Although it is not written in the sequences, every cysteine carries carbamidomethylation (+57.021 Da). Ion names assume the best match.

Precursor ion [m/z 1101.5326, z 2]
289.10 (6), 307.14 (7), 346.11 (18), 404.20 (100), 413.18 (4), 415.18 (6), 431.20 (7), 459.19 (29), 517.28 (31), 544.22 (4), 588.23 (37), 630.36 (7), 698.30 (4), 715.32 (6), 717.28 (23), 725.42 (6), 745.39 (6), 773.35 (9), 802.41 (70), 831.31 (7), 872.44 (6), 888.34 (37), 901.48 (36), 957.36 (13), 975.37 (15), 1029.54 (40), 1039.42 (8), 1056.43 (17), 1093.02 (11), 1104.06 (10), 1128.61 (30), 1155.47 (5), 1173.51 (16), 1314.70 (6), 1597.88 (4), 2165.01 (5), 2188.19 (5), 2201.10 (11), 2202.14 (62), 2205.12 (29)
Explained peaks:
307.14 y2 +CK
404.20 y3 +P
517.28 y4 +L
630.36 y5 +L
745.39 y6 +D
802.41 y7 +G
901.48 y8 +V
1029.54 y9 +Q
1128.61 y10 +V
1314.70 y12 +SV
346.11 b3 +[Acetyl]-MDG
459.19 b4 +L
588.23 b5 +E
717.28 b6 +E
888.34 b8 +NG
975.37 b9 +S
1173.51 b11 +VV
957.36 b9-H2O
1056.43 b10-H2O
431.20 a4
1093.02 p-NH3++
415.18 int. DGLE
Match: [Acetyl]-MDGLEENGSVVQVGDLLPCK (99%)
Error: +7.4 ppm | Explained intensity: 74% | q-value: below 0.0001 | Source protein: Zinc finger C2HC domain-containing protein 1A (Zc2hc1a, Q8BJH1) | Location: 1-20 | Measured neutral mass: 2201.051 Da | Order not shown by the fragments: M1-G3, N7-G8, C19-K20

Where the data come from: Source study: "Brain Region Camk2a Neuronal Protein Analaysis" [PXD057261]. Taxonomy: Mus musculus. Conditions of this sample: extract: BONCAT-labelled protein enrichment (DBCO beads). Protease for the digest: trypsin. Measured on timsTOF Pro.